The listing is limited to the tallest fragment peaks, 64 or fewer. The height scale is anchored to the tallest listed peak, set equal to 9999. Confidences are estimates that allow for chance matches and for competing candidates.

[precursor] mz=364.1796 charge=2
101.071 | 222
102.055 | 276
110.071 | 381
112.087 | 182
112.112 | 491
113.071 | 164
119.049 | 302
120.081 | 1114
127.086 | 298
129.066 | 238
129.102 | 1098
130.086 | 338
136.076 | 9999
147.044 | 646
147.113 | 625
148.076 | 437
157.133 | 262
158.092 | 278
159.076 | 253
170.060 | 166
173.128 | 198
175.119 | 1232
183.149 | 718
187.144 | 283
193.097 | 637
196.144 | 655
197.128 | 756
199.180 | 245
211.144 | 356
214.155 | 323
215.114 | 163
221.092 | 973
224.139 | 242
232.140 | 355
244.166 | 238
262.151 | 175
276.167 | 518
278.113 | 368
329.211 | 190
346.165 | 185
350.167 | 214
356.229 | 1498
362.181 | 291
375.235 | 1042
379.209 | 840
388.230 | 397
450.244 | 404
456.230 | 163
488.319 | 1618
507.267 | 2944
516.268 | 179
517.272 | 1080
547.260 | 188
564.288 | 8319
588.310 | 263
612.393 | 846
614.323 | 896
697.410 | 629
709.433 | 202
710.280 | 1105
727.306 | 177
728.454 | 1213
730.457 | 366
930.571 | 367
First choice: YGGAFGR, probability 0.95
PTMs: none
Explained intensity: 55%
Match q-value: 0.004
Residues the ladder does not order: none
Ions assigned: GA-28 internal = 101.07 | imm. R-17 = 112.09 | imm. F = 120.08 | GA internal = 129.07 | imm. Y = 136.08 | y1-17 = 158.09 | y1 = 175.12 | a2 = 193.10 | y2-17 = 215.11 | b2 = 221.09 | y2 = 232.14 | b3 = 278.11 | y3-17 = 362.18 | y3 = 379.21 | y4 = 450.24 | y5 = 507.27 | y6-17 = 547.26 | y6 = 564.29

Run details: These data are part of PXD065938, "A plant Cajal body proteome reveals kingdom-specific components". organism=Nicotiana benthamiana. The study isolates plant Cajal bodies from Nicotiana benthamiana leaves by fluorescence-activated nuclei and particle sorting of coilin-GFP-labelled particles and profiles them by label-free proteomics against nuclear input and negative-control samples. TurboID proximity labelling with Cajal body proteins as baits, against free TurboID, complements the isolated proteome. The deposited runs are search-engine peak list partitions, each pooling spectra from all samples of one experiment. Recorded for this sample: material: leaf nuclear fractions and isolated Cajal bodies; extract: fluorescence-activated sorted nuclei and particles, crosslink reversed; method: label-free, Orbitrap Exploris 480, top20 HCD; pooled peak list. Digestion enzyme: trypsin. Note that fragments of known charge are reported as if singly charged.